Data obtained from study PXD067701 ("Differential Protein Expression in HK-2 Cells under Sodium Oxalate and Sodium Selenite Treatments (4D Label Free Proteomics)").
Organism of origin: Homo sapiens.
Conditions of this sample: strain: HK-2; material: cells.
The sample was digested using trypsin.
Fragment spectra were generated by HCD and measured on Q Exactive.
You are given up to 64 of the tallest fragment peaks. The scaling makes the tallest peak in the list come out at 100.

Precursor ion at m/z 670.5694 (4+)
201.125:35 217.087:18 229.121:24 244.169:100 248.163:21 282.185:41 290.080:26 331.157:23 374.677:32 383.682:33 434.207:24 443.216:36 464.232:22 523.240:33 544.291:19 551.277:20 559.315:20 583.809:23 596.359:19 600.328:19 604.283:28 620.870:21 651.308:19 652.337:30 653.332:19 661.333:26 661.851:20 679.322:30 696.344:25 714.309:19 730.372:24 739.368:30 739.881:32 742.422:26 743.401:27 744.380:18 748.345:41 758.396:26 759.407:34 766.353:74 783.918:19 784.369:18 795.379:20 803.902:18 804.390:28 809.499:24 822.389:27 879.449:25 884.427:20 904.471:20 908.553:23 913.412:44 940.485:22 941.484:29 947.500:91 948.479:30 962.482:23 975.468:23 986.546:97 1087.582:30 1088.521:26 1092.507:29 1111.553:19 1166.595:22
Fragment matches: 244.17 -> y2 | 331.16 -> b7-H2O^2 | 374.68 -> b8-H2O^2 | 383.68 -> b8^2 | 464.23 -> b5 | 544.29 -> y9^2 | 652.34 -> y11^2 | 679.32 -> b7 | 730.37 -> y13-H2O^2 | 739.37 -> y13^2 | 742.42 -> y6 | 748.35 -> b8-H2O | 766.35 -> b8 | 795.38 -> y14-NH3^2 | 803.90 -> y14^2 | 913.41 -> b9 | 986.55 -> y8 | 1087.58 -> y9
Interpretation: PSAHASQSFC(+57.02)ESSSETPFHFTLPK
Confidence in the match: 90%
Calculated monoisotopic mass: 2678.2071 Da
Precursor mass error: +15.4 ppm
Explained intensity: 37%
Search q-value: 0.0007
Measured neutral mass: 2678.248 Da
Order taken from the database: P1-A5, S6-Q7, S14-E15, P17-F18, H19-L22, P23-K24